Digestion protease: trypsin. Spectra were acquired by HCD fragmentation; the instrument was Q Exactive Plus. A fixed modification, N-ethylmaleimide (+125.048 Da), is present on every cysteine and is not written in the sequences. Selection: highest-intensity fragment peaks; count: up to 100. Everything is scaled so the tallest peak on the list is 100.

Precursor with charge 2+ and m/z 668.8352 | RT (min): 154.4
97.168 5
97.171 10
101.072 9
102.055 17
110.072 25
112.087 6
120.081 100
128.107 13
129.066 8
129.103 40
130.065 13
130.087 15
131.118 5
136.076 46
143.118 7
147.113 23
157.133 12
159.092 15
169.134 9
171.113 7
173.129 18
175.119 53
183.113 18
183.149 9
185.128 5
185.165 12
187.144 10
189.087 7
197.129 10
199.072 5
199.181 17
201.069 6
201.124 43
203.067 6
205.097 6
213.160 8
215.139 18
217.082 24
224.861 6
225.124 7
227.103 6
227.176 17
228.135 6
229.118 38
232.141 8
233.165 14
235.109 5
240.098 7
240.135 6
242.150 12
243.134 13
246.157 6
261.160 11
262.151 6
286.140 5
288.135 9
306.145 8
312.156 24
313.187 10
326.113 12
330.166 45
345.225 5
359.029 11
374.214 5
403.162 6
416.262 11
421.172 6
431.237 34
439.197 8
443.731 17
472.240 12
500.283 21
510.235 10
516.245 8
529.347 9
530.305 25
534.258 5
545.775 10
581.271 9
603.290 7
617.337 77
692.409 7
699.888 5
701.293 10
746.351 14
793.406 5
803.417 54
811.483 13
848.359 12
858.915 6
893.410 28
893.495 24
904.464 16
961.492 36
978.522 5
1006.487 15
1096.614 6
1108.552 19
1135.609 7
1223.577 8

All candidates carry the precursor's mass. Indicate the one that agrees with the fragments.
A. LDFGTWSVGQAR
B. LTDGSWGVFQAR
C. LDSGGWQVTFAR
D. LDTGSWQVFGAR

A (LDFGTWSVGQAR). Matched b and y ions stand at 13 for A, 6 for B, 5 for C and 6 for D.

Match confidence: almost certain, 99%
Ion assignments: imm(Q) = 101.072, imm(R-NH3) = 112.087, imm(F) = 120.081, imm(W) = 159.092, y1 = 175.119, a2 = 201.124, b2 = 229.118, y2 = 246.157, FGT-H2O internal = 288.135, FGT internal = 306.145, y3 = 374.214, DFGT internal = 421.172, y4 = 431.237, y8-H2O^2 = 443.731, y9-H2O^2 = 472.240, b5-H2O = 516.245, y5 = 530.305, b5 = 534.258, y10-H2O^2 = 545.775, y11-H2O^2 = 603.290, y6 = 617.337, y7 = 803.417, y8 = 904.464, y9 = 961.492, y10 = 1108.552, y11 = 1223.577
Likely also present: LSELSNYIALGR (2+, m/z 668.37): y2 = 232.141, b3 = 330.166, y3 = 345.225, y4 = 416.262, y5 = 529.347, y6 = 692.409, y10 = 1135.609